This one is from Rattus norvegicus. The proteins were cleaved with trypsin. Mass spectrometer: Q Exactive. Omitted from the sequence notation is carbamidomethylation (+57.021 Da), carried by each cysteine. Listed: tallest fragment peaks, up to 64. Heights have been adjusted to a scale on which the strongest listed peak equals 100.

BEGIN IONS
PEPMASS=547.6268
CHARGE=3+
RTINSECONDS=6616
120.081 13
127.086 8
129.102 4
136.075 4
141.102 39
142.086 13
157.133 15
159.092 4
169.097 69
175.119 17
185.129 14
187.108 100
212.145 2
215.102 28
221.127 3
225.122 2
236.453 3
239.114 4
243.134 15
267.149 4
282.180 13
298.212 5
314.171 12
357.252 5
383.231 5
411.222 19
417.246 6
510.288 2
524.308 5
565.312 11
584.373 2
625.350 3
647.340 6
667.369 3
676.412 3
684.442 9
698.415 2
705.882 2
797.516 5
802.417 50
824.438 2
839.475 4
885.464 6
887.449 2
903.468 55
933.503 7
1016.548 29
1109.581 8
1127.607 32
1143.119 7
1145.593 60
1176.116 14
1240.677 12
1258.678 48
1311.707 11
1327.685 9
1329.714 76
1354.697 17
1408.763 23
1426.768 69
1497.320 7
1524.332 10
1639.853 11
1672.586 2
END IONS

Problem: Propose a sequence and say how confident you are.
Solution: DVPAIEITHTFLER
P(correct): 99%

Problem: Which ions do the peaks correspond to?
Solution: 120.081 imm. F; 141.102 PA-CO internal; 157.133 AI-CO internal; 169.097 PA internal; 175.119 y1; 185.129 AI internal; 187.108 a2; 215.102 b2; 225.122 IE-H2O internal; 239.114 TH internal; 243.134 IE internal; 282.180 PAI internal; 314.171 AIE internal; 411.222 PAIE internal; 417.246 y3; 524.308 PAIEI internal; 802.417 y6; 885.464 y7-H2O; 903.468 y7; 1016.548 y8; 1145.593 y9; 1240.677 y10-H2O; 1258.678 y10; 1311.707 y11-H2O; 1329.714 y11; 1408.763 y12-H2O; 1426.768 y12

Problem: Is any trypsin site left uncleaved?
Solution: No missed cleavages.